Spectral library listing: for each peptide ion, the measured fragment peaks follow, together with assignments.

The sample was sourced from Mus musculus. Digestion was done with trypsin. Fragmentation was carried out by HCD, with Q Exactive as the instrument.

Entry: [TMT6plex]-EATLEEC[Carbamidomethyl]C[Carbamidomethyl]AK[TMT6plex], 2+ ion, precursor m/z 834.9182
114.5573 ... 9
136.3167 ... 9
136.5886 ... 8
136.6638 ... 9
136.7815 ... 8
138.0546 ... 44
164.9203 ... 9
165.3824 ... 10
165.5391 ... 8
168.0650 ... 15
176.1594 ... 9
188.1591 ... 8
203.6384 ... 8
204.0665 ... 8
204.0858 ... 9
204.1350 ... 13
204.2048 ... 10
230.1698 ... 100 = tag ion
236.3021 ... 10
248.1801 ... 12
257.6858 ... 8
257.7948 ... 9
258.3951 ... 14
258.4923 ... 8
258.6994 ... 9
331.2167 ... 16 = a1
336.6576 ... 8
336.8009 ... 10
337.4031 ... 11
337.5536 ... 16
338.0081 ... 8
359.2122 ... 33 = b1
376.2747 ... 25 = y1
402.2547 ... 8 = a2
430.2498 ... 26 = b2
447.3129 ... 14 = y2
458.3579 ... 12
459.0814 ... 9
459.3140 ... 13
459.5525 ... 15
531.2965 ... 26 = b3
607.3429 ... 8 = y3
644.3812 ... 12 = b4
659.8956 ... 14
660.2944 ... 11
661.1498 ... 10
661.5460 ... 15
661.9599 ... 10
745.4393 ... 8
767.3709 ... 21 = y4
773.4231 ... 30 = b5
896.4136 ... 16 = y5
902.4608 ... 17 = b6
1025.4536 ... 15 = y6
1030.7708 ... 15
1031.5470 ... 14
1033.2207 ... 12
1033.9932 ... 16
1138.5386 ... 13 = y7
1239.5881 ... 11 = y8
1310.6267 ... 15 = y9
1510.7085 ... 20
1511.7012 ... 27
1513.7145 ... 19
Posterior probability: 0.99

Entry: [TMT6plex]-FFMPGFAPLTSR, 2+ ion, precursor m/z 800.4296
110.0713 ... 7
112.0869 ... 6 = immonium R-NH3
115.0865 ... 4
116.0704 ... 3
120.0806 ... 24 = immonium F
155.0810 ... 7 = PG internal
158.0919 ... 9 = y1-NH3
169.0967 ... 3 = AP internal
173.1491 ... 6
175.1185 ... 29 = y1
175.1559 ... 3
176.1592 ... 7
183.1487 ... 11 = PL-CO internal
186.1525 ... 5
188.1592 ... 9
189.0865 ... 4 = TS internal
211.1435 ... 12 = PL internal
230.1696 ... 100 = tag ion
245.1238 ... 5 = y2-NH3
248.1801 ... 9
262.1503 ... 6 = y2
274.1542 ... 5
294.1803 ... 4 = PLT-H2O internal
302.1490 ... 12 = PGF internal
312.1909 ... 9 = PLT internal
343.2533 ... 5
345.1909 ... 5 = y3-H2O
346.1711 ... 8 = y3-NH3
349.2427 ... 29 = a1
363.1983 ... 4 = y3
373.1860 ... 14 = PGFA internal
376.2743 ... 4
377.2376 ... 63 = b1
390.1996 ... 7
496.3107 ... 21 = a2
513.3024 ... 5
524.3059 ... 59 = b2
555.3266 ... 4 = y5-H2O
556.3074 ... 15 = y5-NH3
573.3339 ... 14 = y5
583.3224 ... 3 = PGFAPL internal
616.2946 ... 8
627.3493 ... 14 = a3
644.3703 ... 6 = y6
655.3456 ... 35 = b3
686.3912 ... 9
687.3312 ... 9
791.4315 ... 5 = y7
809.4191 ... 17 = b5
848.4600 ... 6 = y8
901.4861 ... 3
927.5041 ... 3 = y9-H2O
928.4900 ... 15 = y9-NH3
945.5125 ... 52 = y9
956.4879 ... 16 = b6
1027.5240 ... 17 = b7
1076.5525 ... 16 = y10
1223.6211 ... 23 = y11
1370.6891 ... 10
1424.7006 ... 4
1441.7256 ... 16
1442.7241 ... 23
1444.7346 ... 11
1445.7336 ... 13
Posterior probability: 0.99